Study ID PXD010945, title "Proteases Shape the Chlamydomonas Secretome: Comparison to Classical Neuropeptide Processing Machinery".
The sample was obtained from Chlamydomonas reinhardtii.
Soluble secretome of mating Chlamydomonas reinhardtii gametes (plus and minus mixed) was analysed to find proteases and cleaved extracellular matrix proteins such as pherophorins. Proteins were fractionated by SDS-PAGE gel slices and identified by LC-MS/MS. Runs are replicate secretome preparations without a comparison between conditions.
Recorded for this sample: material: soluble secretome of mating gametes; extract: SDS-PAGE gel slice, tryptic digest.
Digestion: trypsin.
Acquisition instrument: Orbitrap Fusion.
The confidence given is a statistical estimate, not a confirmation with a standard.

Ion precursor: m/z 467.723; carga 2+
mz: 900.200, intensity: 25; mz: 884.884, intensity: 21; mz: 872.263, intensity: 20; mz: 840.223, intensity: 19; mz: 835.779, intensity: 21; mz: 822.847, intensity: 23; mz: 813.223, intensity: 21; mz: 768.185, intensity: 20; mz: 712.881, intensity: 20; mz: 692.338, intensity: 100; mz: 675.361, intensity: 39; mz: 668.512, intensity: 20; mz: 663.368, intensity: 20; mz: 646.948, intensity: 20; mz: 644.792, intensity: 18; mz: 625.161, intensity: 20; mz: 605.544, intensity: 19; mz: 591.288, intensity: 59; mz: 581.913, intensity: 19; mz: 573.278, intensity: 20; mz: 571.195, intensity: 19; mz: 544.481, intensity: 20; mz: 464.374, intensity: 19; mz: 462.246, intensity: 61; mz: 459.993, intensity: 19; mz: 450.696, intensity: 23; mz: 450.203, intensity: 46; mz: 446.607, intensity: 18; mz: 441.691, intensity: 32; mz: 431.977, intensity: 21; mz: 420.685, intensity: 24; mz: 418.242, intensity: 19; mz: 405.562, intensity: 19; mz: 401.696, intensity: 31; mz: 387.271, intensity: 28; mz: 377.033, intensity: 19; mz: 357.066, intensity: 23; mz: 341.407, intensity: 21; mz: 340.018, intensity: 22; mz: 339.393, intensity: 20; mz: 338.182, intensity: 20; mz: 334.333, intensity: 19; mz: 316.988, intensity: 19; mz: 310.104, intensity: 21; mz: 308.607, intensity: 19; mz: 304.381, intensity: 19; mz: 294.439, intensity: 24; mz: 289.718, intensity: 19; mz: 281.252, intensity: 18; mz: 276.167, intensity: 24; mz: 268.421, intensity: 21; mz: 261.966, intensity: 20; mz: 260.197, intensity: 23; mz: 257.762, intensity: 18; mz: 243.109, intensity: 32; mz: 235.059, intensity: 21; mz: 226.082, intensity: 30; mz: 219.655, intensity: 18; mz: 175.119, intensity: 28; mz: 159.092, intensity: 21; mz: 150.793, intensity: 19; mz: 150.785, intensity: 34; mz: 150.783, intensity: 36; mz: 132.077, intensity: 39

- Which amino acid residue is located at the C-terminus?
  Arginine [R].

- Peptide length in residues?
  It contains 7 residues.

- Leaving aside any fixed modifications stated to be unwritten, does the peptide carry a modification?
  No modification to report.

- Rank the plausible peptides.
  NQTEWTR
Confidence: 99%

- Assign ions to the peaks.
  {"692.338": "y5", "462.246": "y3", "591.288": "y4", "243.109": "b2", "401.696": "y6-H2O++", "226.082": "b2-NH3", "175.119": "y1", "276.167": "y2", "159.092": "imm(W)", "573.278": "y4-H2O"}